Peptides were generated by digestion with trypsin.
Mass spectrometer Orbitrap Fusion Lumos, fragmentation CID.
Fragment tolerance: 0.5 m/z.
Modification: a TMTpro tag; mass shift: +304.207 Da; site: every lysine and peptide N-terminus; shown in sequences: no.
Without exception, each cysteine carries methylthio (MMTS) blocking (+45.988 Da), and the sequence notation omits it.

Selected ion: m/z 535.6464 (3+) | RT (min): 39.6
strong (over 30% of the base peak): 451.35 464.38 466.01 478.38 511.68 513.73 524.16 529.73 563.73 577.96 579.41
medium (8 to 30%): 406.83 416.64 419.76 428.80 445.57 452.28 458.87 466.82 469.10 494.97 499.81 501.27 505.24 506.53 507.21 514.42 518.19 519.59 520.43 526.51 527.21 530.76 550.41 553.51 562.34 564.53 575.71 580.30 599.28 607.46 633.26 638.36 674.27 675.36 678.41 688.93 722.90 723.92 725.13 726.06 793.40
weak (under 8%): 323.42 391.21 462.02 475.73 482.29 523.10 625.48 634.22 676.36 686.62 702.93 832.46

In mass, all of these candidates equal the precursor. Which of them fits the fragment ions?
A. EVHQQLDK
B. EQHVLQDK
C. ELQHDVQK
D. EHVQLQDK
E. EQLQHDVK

Candidate C. Matched ions (b and y): 3 for A, 4 for B, 11 for C, 4 for D and 6 for E.

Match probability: 99%
Peak assignments: 406.83 b4(2+) | 451.35 y1 | 452.28 y1 isotope | 464.38 b5(2+) | 466.01 y5(2+) | 513.73 b6(2+) | 577.96 b7(2+) | 579.41 y2 | 580.30 y2 isotope | 675.36 b3 | 676.36 b3 isotope | 678.41 y3 | 793.40 y4